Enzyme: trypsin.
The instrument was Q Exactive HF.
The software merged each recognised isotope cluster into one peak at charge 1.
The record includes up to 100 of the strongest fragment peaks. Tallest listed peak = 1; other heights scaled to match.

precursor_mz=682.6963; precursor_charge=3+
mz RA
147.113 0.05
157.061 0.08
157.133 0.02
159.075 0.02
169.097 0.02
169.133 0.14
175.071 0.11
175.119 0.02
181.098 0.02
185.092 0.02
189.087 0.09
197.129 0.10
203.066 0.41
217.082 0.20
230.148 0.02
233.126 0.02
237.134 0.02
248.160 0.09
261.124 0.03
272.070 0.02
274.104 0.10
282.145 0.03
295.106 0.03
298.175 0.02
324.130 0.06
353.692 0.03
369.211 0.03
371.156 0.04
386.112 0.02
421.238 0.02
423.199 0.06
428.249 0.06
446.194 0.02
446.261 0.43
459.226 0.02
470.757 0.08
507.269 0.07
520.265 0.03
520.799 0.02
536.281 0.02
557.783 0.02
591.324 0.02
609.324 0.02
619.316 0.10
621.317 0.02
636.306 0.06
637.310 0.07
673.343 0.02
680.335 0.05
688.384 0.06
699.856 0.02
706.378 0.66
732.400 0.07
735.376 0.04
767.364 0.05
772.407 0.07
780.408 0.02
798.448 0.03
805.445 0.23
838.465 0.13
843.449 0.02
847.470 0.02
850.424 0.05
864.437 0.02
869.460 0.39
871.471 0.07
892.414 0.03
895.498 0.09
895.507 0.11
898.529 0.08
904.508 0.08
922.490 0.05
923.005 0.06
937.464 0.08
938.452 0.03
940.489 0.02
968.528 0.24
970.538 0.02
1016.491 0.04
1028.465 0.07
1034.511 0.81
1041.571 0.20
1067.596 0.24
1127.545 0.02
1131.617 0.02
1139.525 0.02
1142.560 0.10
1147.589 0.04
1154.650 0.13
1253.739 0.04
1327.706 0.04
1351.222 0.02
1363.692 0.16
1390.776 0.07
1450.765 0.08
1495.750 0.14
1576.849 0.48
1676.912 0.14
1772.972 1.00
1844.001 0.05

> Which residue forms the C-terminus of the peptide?
Lysine, i.e. K.

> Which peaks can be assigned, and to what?
147.113 y1 +K
248.160 y2 +T
446.261 y4 +PT
609.324 y5 +Y
706.378 y6 +P
353.692 y6^2
805.445 y7 +V
904.508 y8 +V
1041.571 y9 +H
1154.650 y10 +I
1390.776 y12 +HV
1576.849 y14 +GE
838.465 y15^2 +V
1772.972 y16 +P
1844.001 y17 +A
203.066 b2 +SD
274.104 b3 +A
371.156 b4 +P
892.414 b9
1142.560 b11 +IH
621.317 b12^2 +V
230.148 y2-H2O
428.249 y4-H2O
780.408 y14-NH3^2
175.071 a2
169.097 internal-AP
169.133 internal-PV-CO
197.129 internal-PV
233.126 internal-PY-CO
237.134 internal-HV
261.124 internal-PY
324.130 internal-GEH
423.199 internal-VGEH
459.226 internal-PYPT
619.316 internal-PVGEHV

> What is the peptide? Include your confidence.
SDAPVGEHVIHVVPYPTTK
Match confidence: firm

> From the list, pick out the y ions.
y1, y2, y4, y5, y6, y7, y8, y9, y10, y12, y14, y15, y16 and y17.

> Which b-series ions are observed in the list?
b2, b3, b4, b9, b11 and b12.

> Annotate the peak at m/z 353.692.
m/z 353.692 is labelled y6^2, which refers to the last 6 residues (PYPTTK), charge 2+.

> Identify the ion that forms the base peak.
m/z 1772.972 represents y16, namely the last 16 residues (PVGEHVIHVVPYPTTK), charge 1+.